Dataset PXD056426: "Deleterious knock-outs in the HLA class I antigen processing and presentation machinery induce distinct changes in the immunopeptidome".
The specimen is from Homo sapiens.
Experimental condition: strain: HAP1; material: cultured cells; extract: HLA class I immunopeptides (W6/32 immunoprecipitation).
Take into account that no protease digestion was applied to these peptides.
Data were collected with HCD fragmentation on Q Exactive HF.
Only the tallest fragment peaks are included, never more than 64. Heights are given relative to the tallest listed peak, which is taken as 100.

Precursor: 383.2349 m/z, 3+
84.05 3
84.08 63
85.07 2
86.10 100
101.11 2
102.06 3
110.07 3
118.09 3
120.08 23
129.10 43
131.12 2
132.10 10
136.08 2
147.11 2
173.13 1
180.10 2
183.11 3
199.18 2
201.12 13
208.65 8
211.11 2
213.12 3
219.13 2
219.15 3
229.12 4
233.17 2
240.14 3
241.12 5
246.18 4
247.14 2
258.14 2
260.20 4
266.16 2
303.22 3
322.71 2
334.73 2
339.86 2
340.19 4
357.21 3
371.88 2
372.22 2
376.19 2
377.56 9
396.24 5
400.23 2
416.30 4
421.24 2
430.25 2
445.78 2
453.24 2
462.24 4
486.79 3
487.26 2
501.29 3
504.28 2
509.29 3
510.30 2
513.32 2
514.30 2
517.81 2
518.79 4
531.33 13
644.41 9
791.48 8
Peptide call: KEVFLDRKL [99%]
Chemical formula: C53H90N14O14
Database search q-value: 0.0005
Source protein: Ubiquitin carboxyl-terminal hydrolase 33 (USP33, Q8TEY7)
Residues: 119-127
Organism: Homo sapiens
Order not shown by the fragments: none
Peak assignments: 132.10: y1+, 260.20: y2+, 416.30: y3+, 208.65: y3++, 531.33: y4+, 644.41: y5+, 322.71: y5++, 791.48: y6+, 396.24: y6++, 445.78: y7++, 510.30: y8++, 258.14: b2+, 357.21: b3+, 504.28: b4+, 513.32: y4-H2O+, 514.30: y4-NH3+, 501.29: y8-H2O++, 240.14: b2-H2O+, 241.12: b2-NH3+, 340.19: b3-NH3+, 487.26: b4-NH3+, 101.11: a1+, 377.56: parent-NH3+++, 201.12: EV-CO internal, 211.11: EV-H2O internal, 219.15: VF-CO internal, 229.12: EV internal, 247.14: VF internal, 376.19: EVF internal, 400.23: DRK internal, 84.05: imm E-H2O, 84.08: imm K-NH3, 86.10: imm L/I, 102.06: imm E, 120.08: imm F